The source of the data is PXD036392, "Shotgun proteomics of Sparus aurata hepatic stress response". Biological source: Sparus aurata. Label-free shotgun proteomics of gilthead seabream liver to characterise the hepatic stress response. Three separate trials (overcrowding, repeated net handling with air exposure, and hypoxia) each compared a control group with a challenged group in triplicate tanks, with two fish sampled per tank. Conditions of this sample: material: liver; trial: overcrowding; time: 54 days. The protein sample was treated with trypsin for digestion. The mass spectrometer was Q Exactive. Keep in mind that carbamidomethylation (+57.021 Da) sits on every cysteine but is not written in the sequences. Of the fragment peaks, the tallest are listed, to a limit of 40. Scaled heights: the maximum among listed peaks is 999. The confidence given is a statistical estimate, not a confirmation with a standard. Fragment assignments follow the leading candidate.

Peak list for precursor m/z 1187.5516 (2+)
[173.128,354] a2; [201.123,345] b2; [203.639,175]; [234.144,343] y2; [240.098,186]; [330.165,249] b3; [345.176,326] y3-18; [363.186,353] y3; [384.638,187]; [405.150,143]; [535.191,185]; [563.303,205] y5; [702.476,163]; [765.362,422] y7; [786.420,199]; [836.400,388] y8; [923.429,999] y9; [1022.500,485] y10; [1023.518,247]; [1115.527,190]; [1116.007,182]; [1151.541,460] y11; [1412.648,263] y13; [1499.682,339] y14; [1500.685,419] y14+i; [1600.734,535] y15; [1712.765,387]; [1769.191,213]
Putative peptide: TVETSQQTSNFEVSASDSIESK
Match confidence: confident
PTMs: none; Monoisotopic mass: 2373.0820 Da; Precursor mass error: +2.8 ppm; Matched intensity: 73%; Backbone bonds with an ion: 13 of 21; Source protein: Neoverrucotoxin subunit beta-like (LOC115571486, A0A671Y414); Measured neutral mass: 2373.089 Da